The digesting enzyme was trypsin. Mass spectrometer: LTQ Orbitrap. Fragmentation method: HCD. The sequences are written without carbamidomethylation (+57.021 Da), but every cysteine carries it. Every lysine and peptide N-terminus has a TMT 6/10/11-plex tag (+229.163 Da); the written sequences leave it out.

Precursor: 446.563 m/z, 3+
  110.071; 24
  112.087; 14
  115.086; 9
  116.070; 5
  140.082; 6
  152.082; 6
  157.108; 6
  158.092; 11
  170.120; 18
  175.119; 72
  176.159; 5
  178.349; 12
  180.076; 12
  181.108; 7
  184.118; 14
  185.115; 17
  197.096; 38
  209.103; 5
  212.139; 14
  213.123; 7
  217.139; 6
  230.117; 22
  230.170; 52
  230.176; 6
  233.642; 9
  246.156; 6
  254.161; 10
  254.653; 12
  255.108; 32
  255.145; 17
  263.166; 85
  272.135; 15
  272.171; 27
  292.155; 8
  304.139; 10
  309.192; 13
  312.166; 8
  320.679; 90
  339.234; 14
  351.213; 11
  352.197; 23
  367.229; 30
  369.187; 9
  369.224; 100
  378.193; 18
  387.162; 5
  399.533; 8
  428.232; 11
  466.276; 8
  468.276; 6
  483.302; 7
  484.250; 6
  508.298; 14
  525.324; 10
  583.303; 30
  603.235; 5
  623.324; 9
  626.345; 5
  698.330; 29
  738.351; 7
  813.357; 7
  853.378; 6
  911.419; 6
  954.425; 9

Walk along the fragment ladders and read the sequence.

The precursor has m/z 446.563 and charge 3+, which gives a neutral mass of 1336.667 Da.

y ladder as read from the C-terminus, with water plus a proton (19.018) as the base:
y1 175.119: +156.101 = R
y2 272.171: +97.052 = P
y3 369.224: +97.053 = P
y4 525.324: +156.100 = R
How far from the last y ion to MH+? 812.35 = a gap that this step does not resolve

Start at 1.007 (a proton) and follow the b series from the N-terminus:
b1 367.229: +366.222 = H with the terminal +229.16
b2 468.276: +101.047 = T
b3 583.303: +115.027 = D
b4 698.330: +115.027 = D
b5 813.357: +115.027 = D

Assigned peptide HTDDDRPPR, theoretical mass 1336.669 Da.

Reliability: 0.99
Annotation:
- imm(H), 110.071
- imm(R-NH3), 112.087
- y1-H2O, 157.108
- y1-NH3, 158.092
- y1, 175.119
- b1 2+, 184.118
- y3 2+, 185.115
- cleaved tag, 230.170
- y2-H2O, 254.161
- y4-NH3 2+, 254.653
- y2-NH3, 255.145
- y4 2+, 263.166
- int(DR), 272.135
- y2, 272.171
- b3 2+, 292.155
- y5-NH3 2+, 312.166
- y5 2+, 320.679
- a1, 339.234
- y3-H2O, 351.213
- y3-NH3, 352.197
- b1, 367.229
- y6-H2O 2+, 369.187
- y3, 369.224
- y6 2+, 378.193
- int(DDR), 387.162
- b2, 468.276
- y4-NH3, 508.298
- y4, 525.324
- b3, 583.303
- y5-NH3, 623.324
- b4, 698.330
- y6-NH3, 738.351
- b5, 813.357
- y7-NH3, 853.378
- y8-NH3, 954.425